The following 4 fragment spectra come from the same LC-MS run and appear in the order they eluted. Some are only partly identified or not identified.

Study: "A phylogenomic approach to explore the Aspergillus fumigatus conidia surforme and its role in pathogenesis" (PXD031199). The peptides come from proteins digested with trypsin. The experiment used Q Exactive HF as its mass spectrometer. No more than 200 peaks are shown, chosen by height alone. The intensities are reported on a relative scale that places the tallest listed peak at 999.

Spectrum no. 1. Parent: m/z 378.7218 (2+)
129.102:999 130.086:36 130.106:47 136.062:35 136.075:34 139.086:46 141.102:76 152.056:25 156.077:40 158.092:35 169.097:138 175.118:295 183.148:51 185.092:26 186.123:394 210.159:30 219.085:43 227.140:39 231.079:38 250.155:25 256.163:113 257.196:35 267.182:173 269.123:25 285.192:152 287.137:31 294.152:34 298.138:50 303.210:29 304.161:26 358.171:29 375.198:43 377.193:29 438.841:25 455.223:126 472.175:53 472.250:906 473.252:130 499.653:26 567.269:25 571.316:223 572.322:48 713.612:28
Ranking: no confident match
Observed mass: 755.429 Da

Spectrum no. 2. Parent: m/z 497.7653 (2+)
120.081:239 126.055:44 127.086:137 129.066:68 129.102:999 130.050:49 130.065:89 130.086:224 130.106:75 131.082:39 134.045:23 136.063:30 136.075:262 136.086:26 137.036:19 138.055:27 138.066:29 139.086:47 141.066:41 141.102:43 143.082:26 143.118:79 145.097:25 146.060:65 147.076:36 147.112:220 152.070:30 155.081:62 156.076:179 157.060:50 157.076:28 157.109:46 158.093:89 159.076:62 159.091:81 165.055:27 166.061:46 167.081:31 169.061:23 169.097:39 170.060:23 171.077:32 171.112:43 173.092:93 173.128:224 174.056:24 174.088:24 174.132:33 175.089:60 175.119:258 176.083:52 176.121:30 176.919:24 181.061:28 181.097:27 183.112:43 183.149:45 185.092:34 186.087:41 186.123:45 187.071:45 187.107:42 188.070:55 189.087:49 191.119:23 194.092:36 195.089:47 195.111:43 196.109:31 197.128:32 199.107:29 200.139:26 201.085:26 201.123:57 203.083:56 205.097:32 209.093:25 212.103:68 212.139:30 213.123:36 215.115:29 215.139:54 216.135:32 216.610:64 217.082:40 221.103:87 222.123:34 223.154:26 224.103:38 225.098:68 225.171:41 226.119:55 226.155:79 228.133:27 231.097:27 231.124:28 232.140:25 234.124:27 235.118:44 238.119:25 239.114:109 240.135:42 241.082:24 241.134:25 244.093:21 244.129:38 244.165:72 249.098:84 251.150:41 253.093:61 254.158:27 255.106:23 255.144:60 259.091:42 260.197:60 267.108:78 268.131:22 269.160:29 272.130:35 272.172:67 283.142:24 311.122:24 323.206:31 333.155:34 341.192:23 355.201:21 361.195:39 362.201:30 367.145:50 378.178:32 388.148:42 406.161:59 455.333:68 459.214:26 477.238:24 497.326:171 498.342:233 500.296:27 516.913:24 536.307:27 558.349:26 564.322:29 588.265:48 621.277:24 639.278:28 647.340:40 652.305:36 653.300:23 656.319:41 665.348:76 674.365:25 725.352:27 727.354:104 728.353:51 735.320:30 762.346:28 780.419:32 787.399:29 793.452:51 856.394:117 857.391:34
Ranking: unassigned
Observed mass: 993.516 Da

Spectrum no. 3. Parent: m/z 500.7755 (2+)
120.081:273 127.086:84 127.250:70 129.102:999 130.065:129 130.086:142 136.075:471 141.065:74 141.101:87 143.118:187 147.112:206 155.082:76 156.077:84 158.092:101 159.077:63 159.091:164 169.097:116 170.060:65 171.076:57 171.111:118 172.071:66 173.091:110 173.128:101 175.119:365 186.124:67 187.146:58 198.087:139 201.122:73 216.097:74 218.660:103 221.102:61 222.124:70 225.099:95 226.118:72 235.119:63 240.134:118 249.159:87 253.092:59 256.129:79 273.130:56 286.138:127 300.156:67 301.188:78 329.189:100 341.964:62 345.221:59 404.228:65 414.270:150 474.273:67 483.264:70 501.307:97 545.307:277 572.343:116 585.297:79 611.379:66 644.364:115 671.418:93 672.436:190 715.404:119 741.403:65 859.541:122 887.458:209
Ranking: {"IGDAVAEVAR": "98%"}
Modified residues: none
Error: +1.5 ppm
Intensity explained: 23%
Backbone bonds with an ion: 8 of 9
Observed mass: 999.536 Da
Identified fragments: y(1) = 175.119, y(3) = 345.221, y(4) = 474.273, y(5) = 545.307, y(6) = 644.364, y(7) = 715.404, y(9) = 887.458, b(2) = 171.111, b(3) = 286.138, y(1)-NH3 = 158.092, a(2) = 143.118, internal VAE = 300.156

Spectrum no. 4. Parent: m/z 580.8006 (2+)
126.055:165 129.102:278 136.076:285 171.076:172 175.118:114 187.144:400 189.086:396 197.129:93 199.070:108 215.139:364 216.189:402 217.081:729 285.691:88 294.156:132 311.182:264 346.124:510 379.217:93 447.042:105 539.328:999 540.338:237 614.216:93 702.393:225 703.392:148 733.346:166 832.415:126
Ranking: no peptide assigned
Observed mass: 1159.587 Da